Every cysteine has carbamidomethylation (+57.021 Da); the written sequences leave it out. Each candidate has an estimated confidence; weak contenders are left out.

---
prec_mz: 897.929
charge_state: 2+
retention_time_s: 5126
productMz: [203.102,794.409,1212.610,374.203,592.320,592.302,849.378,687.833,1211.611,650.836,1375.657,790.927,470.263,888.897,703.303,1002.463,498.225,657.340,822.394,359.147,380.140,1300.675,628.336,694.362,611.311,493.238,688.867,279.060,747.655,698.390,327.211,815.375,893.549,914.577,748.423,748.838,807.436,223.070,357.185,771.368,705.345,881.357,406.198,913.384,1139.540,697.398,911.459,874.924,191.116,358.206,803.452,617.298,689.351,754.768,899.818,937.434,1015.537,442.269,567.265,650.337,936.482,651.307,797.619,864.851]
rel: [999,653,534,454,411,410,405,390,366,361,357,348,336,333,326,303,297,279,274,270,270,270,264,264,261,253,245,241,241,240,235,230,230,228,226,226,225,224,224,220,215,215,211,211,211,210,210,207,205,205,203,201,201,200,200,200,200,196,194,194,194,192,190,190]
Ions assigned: 203.102 -> y(2), 794.409 -> y(7), 1139.540 -> y(10), 470.263 -> b(4), 771.368 -> b(6), 1211.611 -> b(10), 442.269 -> a(4), 1212.610 -> b(10) isotope
Best candidate: LENIWDETPLYFAPS, moderate

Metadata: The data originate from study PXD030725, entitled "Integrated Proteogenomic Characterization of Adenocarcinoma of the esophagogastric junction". The material is from Homo sapiens. Proteomic and phosphoproteomic profiling of esophagogastric junction adenocarcinoma tumors and paired normal adjacent tissues from patients. The design supports tumor versus normal adjacent tissue comparisons and comparison of proteomic subtypes among tumors. Recorded for this sample: material: esophagogastric junction tissue. Digestion was done with trypsin. The instrument in this experiment was autoflex.